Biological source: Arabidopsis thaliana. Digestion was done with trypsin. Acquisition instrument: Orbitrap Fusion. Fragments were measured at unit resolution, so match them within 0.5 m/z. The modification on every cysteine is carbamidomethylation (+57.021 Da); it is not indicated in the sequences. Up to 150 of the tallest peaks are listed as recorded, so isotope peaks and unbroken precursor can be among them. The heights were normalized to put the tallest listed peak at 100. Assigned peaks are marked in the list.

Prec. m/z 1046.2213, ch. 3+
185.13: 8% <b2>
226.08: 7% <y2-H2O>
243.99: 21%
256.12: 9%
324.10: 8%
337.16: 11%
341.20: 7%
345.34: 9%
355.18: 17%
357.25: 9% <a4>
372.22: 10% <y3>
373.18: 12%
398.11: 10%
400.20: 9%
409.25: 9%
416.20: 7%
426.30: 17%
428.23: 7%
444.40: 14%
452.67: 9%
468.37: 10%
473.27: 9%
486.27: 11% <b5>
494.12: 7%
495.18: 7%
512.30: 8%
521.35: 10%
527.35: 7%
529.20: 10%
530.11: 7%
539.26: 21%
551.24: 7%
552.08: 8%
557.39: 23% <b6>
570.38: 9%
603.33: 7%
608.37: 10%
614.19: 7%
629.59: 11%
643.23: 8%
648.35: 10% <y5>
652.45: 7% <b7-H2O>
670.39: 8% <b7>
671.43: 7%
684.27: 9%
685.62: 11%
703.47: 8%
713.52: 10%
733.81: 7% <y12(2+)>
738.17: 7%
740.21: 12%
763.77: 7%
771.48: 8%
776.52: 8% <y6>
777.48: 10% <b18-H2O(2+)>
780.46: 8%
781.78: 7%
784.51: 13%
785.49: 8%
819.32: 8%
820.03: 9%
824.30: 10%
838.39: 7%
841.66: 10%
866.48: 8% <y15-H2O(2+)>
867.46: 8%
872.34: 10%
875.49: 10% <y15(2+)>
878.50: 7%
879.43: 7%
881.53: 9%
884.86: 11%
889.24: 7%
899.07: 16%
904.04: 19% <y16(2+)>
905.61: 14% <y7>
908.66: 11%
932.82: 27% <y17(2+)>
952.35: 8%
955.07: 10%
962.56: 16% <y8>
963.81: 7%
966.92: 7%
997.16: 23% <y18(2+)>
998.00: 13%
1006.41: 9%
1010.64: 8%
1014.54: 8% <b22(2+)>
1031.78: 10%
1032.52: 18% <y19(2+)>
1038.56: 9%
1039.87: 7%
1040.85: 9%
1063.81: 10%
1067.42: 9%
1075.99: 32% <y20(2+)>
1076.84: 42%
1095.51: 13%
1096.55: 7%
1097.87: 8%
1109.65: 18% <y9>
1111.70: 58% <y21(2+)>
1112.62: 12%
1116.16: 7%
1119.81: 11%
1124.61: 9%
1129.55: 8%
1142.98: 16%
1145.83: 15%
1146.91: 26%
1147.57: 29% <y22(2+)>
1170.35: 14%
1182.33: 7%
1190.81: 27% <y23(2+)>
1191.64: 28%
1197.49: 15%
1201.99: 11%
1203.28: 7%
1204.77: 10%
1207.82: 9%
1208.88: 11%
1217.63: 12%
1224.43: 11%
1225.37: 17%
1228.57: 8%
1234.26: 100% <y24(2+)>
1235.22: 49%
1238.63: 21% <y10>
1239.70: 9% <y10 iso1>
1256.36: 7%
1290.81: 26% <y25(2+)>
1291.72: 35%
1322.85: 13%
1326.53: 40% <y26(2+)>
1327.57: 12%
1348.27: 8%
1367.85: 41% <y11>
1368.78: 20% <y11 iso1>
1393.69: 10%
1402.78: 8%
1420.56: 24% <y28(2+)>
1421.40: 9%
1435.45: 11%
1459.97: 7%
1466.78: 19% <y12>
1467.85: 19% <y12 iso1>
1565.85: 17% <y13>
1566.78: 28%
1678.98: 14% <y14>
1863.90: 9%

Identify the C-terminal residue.
That is lysine (K).

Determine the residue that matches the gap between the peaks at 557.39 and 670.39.
The peaks are 113.00 apart, matching leucine or isoleucine (L/I) with residue mass 113.08.

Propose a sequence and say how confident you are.
1. LAISTALSSAASAEGGAIVVEEFGEKFEKPK (prob. 99%)

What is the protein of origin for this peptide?
Large ribosomal subunit protein uL4c (RPL4, O50061), residues 158 to 188 (shared; other genes: 1).